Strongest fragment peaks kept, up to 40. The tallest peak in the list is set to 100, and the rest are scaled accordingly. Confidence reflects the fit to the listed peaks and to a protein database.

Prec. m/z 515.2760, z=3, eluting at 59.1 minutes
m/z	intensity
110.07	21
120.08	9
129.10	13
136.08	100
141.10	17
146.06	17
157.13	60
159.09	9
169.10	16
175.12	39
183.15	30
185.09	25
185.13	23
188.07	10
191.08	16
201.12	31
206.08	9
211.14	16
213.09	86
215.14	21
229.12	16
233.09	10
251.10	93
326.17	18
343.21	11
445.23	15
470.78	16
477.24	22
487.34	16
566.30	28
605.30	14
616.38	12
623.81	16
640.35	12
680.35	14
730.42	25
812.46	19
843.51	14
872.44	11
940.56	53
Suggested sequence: none found
Neutral mass: 1542.806 Da

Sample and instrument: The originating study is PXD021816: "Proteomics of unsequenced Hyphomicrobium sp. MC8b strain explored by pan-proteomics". Species: Hyphomicrobium sp. MC8b. The sample: strain: MC8b; material: cells; medium: mineral minimal medium; time: exponential phase; genome: PRJEB40967. The peptides result from digestion with trypsin. These spectra were measured on Q Exactive HF.